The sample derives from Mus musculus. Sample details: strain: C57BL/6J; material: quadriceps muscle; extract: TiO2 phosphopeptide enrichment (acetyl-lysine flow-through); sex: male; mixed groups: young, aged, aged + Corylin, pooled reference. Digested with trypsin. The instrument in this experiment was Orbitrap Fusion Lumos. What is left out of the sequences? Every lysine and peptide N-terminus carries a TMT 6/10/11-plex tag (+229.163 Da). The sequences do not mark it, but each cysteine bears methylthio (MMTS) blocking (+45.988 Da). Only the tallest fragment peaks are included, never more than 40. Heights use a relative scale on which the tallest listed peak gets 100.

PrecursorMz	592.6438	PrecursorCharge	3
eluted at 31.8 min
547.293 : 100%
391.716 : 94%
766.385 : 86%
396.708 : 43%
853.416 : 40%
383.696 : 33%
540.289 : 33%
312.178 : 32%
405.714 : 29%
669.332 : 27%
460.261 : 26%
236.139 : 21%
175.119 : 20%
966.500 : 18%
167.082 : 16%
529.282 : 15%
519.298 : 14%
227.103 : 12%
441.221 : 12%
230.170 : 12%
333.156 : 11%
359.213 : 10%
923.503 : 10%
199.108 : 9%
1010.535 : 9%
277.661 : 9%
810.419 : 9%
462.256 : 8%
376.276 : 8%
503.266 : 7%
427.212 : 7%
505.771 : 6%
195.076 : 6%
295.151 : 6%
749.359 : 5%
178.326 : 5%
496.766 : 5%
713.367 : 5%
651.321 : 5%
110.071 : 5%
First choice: ETSPS[-18.0106]PLSPEVEHR - fairly high, 85%
PTMs: dehydration on S5
Formula: C74[13C]4H123N20[15N]O26
Monoisotopic mass: 1774.9053 Da
Mass error: +2.4 ppm
Share of listed intensity explained: 69%
Bonds covered: 12 of 13
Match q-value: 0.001
Organism: Mus musculus
What each peak is: b3 (547.293), y6 (766.385), y7 (853.416), y6(2+) (383.696), y4 (540.289), y2 (312.178), y5 (669.332), b2 (460.261), y1 (175.119), y8 (966.500), int(PS[-18.0106]) (167.082), b3-H2O (529.282), a3 (519.298), int(PE) (227.103), y3 (441.221), intact tag (230.170), b1 (359.213), b7 (923.503), int(PE-CO) (199.108), b8 (1010.535), b6 (810.419), y7(2+) (427.212), y2-NH3 (295.151), y6-NH3 (749.359), b5 (713.367), y5-H2O (651.321), H immonium (110.071)